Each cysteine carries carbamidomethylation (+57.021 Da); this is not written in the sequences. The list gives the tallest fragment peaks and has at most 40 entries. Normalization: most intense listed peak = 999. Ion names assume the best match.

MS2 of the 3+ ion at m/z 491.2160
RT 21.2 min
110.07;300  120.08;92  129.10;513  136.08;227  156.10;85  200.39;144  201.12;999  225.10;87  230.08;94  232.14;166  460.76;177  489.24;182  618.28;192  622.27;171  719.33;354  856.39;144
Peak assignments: 232.14 is y2, 489.24 is y5, 618.28 is y6, 719.33 is y7, 856.39 is y8, 622.27 is y12++, 201.12 is a2, 225.10 is internal SH, 230.08 is internal ND, 110.07 is H immonium
Suggested sequence: DINDASHTEGAEGR
Confidence: 0.90
Other candidates: none in contention
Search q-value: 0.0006 | Organism: Bos taurus | Order not fixed by the main ion series: D1-I2, N3-S6, G10-E12, G13-R14

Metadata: Sample source (organism): Bos taurus. The sample: strain: TBL20 (BL20 infected with Theileria annulata Hissar); material: extracellular vesicles from culture supernatant; treatment: Theileria annulata infection; time: 12 hours conditioning; medium: RPMI with 20% EV-depleted fetal calf serum; extract: ultracentrifugation EV pellet, tryptic digest. Cleaved with trypsin. Measured on Q Exactive.